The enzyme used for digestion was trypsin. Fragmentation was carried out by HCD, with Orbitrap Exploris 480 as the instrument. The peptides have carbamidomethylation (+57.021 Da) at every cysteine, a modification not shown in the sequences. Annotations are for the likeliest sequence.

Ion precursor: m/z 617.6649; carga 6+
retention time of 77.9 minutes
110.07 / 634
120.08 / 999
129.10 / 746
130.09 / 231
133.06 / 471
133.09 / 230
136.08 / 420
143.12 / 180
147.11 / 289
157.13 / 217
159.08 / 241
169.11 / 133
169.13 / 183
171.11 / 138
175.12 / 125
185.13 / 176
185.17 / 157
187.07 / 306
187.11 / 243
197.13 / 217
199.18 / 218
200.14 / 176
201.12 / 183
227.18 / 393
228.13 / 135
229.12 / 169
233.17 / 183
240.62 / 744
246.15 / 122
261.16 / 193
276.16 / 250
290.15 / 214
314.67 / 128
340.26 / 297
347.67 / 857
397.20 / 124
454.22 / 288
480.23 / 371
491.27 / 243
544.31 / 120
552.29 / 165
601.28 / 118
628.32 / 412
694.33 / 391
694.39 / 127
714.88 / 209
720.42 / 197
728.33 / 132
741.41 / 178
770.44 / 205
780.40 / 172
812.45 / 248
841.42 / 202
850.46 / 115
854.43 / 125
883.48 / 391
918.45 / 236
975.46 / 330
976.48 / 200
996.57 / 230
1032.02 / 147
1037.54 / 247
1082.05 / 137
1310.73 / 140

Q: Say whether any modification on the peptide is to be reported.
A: No, none to report.

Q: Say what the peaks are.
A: 147.11 (y1+ +K), 491.27 (y4+ +CLA), 628.32 (y5+ +H), 314.67 (y5++), 741.41 (y6+ +L), 812.45 (y7+ +A), 883.48 (y8+ +A), 996.57 (y9+ +L), 1310.73 (y13+), 770.44 (y15++ +TK), 480.23 (b4+), 240.62 (b4++), 290.15 (b5++ +V), 694.33 (b6+ +D), 347.67 (b6++), 397.20 (b7++ +V), 454.22 (b8++ +N), 714.88 (b13++), 780.40 (b14++ +M), 918.45 (b16++ +FE), 975.46 (b17++ +N), 1032.02 (b18++ +L), 129.10 (y1-H2O+), 130.09 (y1-NH3+), 200.14 (y2-H2O+), 201.12 (y2-NH3+), 552.29 (b10-H2O++), 157.13 (int LA-CO), 159.08 (int AS), 185.13 (int LA), 228.13 (int NL), 110.07 (imm H), 120.08 (imm F)

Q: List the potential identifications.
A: RAHDVDVNLTAHVMFENLVTKASGVLAALHCLAK (almost certain, 99%)

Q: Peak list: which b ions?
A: b4, b5, b6, b7, b8, b13, b14, b16, b17 and b18.

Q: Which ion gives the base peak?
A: m/z 120.08 is identified as imm F, representing the immonium ion of phenylalanine.

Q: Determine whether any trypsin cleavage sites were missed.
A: The peptide has 2, after R1 and K21.